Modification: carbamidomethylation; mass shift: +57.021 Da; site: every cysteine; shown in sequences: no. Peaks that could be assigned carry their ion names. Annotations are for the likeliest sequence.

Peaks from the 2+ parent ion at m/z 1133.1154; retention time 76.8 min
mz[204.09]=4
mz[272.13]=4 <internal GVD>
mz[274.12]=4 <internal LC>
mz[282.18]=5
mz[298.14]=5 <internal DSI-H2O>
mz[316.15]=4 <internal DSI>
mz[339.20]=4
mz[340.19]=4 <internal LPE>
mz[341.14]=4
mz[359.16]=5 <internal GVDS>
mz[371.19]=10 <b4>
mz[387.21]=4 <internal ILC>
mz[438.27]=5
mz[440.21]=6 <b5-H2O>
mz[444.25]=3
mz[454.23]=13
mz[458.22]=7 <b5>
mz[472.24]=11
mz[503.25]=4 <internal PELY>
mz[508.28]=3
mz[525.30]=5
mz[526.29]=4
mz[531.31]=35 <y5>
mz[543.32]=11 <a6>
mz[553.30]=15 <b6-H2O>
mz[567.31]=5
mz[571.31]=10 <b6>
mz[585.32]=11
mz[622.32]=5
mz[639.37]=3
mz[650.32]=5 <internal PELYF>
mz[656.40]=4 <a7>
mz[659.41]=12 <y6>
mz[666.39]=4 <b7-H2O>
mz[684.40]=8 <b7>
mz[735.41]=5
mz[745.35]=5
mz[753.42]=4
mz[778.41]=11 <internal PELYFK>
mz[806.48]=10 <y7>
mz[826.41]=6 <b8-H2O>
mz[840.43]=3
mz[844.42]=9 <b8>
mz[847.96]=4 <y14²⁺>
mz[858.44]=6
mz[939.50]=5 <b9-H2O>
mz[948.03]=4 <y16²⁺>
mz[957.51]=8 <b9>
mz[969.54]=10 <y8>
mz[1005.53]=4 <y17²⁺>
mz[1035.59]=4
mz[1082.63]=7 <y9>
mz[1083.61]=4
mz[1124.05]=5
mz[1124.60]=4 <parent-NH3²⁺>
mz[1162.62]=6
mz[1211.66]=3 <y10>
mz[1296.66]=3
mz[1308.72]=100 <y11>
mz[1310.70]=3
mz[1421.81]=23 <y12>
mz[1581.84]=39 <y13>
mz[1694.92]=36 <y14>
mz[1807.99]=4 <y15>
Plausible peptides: {"VGVDSILCLPELYFKPSTVK": "99%"}
PTMs: only the fixed ones
Formula: C105H169N23O30S
Precursor error: +1.6 ppm
Bonds covered: 13 of 19
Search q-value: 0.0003
From protein: N-acetylneuraminate lyase (PSYICH_LOCUS7811, A0A9P0CSU4)
Residues: 100-119
Species: Psylliodes chrysocephalus
Observed mass: 2264.216 Da

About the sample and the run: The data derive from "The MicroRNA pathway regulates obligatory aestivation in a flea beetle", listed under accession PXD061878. This one is from Psylliodes chrysocephalus. Proteins were digested with trypsin. The instrument was Q Exactive, and the fragmentation method was HCD.